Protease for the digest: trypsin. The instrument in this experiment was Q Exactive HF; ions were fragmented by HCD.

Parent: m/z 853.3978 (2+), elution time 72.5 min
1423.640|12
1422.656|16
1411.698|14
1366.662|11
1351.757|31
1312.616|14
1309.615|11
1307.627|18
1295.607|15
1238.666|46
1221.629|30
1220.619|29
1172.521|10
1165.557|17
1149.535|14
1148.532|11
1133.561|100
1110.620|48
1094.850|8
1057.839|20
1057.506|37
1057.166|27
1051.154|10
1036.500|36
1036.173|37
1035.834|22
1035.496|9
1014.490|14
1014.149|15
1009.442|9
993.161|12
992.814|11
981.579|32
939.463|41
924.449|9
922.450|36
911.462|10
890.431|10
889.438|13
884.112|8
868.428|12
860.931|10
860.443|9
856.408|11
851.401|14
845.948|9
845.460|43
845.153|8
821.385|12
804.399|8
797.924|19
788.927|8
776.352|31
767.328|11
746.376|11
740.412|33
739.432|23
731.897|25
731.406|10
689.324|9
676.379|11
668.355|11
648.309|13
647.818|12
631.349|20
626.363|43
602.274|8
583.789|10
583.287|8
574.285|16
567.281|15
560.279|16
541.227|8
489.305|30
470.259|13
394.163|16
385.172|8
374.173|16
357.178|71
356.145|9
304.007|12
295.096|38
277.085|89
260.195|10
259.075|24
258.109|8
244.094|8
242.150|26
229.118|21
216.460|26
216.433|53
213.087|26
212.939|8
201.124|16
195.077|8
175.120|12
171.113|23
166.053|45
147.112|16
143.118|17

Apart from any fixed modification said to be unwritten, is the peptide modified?
Yes (oxidation on M15).

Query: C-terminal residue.
M (methionine).

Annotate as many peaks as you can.
y1 +M[+15.9949]	166.053
y2 +E	295.096
y3 +V	394.163
y4 +F	541.227
y6 +PE	767.328
b6	668.355
b8 +AE	868.428
b9 +A	939.463
b11 +PE	1165.557
b11++	583.287
b12 +F	1312.616
b13 +V	1411.698
y2-H2O	277.085
y13-CH4SO	1366.662
b8-NH3	851.401
b9-NH3	922.450
b11-NH3	1148.532
b11-H2O++	574.285
b12-NH3	1295.607
b12-H2O++	647.818
b12-NH3++	648.309
internal PEF	374.173
b11++ isotope	583.789
b11-NH3 isotope	1149.535

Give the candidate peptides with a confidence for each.
1) QFAAIHAEAPEFVEM[+15.9949], probability 99%

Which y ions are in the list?
y1, y2, y3, y4 and y6.

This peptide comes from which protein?
ATP synthase F(1) complex catalytic subunit beta, mitochondrial (ATP5F1B, P00829), residues 162 to 176.